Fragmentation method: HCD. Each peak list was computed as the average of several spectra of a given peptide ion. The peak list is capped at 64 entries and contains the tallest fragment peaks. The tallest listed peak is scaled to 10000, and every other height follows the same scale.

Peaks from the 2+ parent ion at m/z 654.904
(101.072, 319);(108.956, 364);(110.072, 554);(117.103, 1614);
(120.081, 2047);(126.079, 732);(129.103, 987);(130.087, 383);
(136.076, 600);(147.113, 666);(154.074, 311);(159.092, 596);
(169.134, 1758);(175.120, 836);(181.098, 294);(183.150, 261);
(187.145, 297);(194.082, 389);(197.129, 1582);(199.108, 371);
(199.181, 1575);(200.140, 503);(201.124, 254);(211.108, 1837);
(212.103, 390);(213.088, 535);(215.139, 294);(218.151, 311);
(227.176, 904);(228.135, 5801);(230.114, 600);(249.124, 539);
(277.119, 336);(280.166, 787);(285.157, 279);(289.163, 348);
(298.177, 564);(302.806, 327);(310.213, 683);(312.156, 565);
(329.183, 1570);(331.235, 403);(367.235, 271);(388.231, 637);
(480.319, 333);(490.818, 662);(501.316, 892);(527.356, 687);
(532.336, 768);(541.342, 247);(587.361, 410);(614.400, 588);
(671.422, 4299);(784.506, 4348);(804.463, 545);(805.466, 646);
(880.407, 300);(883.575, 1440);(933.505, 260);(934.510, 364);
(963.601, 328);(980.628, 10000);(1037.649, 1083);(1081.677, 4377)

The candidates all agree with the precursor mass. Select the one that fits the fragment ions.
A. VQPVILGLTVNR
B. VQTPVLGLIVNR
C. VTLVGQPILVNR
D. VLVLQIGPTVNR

Candidate B.

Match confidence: 99%
Fragment matches:
| m/z | ion |
|---|---|
| 101.072 | imm(Q) |
| 169.134 | int. PV-CO |
| 175.120 | y1+ |
| 181.098 | int. TP-H2O |
| 197.129 | int. PV |
| 199.108 | int. TP |
| 199.181 | int. LI-CO |
| 200.140 | a2+ |
| 211.108 | b2-NH3+ |
| 212.103 | int. QT-H2O |
| 227.176 | int. LI |
| 228.135 | b2+ |
| 230.114 | int. QT |
| 280.166 | int. TPV-H2O |
| 289.163 | y2+ |
| 298.177 | int. TPV |
| 310.213 | int. PVL |
| 312.156 | b3-NH3+ |
| 329.183 | b3+ |
| 367.235 | int. PVLG |
| 388.231 | y3+ |
| 480.319 | int. PVLGL |
| 490.818 | y9++ |
| 501.316 | y4+ |
| 532.336 | y10-H2O++ |
| 541.342 | y10++ |
| 614.400 | y5+ |
| 671.422 | y6+ |
| 784.506 | y7+ |
| 883.575 | y8+ |
| 963.601 | y9-NH3+ |
| 980.628 | y9+ |
| 1081.677 | y10+ |